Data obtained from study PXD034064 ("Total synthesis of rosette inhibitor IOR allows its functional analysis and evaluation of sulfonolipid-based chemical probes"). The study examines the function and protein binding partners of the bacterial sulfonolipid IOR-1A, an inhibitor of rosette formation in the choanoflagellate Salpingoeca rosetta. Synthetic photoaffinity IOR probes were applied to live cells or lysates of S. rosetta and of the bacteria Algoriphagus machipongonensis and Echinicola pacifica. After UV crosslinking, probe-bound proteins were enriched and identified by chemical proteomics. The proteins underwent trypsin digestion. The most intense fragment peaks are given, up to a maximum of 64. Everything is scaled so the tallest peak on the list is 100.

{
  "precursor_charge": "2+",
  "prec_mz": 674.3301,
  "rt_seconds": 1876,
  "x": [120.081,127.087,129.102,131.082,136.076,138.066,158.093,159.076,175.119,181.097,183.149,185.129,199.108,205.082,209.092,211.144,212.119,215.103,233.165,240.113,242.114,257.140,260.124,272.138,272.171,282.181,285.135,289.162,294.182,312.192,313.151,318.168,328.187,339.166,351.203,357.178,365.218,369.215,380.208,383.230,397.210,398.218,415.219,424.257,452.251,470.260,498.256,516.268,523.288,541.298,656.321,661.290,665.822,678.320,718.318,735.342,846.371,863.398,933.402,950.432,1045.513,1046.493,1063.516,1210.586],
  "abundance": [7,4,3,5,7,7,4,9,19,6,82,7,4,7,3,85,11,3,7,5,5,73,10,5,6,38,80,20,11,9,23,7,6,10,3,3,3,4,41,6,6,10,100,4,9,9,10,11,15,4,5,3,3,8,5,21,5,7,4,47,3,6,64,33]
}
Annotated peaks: 120.081: immonium F, 136.076: immonium Y, 158.093: y1-NH3, 175.119: y1, 257.140: a2, 272.138: y2-NH3, 285.135: b2, 289.162: y2, 380.208: b3-H2O, 398.218: b3, 661.290: y5-NH3, 678.320: y5, 718.318: y6-NH3, 735.342: y6, 846.371: y7-NH3, 863.398: y7, 933.402: y8-NH3, 950.432: y8, 1045.513: y9-H2O, 1046.493: y9-NH3, 1063.516: y9, 1210.586: y10
Candidate: HFISQGPYENR - 0.90
Monoisotopic mass: 1346.6367 Da | Error: +6.6 ppm | Intensity explained: 46% | Bonds covered: 8 of 10 | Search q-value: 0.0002 | Protein match: Vacuolar proton pump subunit B (PTSG_07986, F2UGX4) | Location: 444-454 | Protein's organism: Salpingoeca rosetta | Order not fixed by the main ion series: P7-E9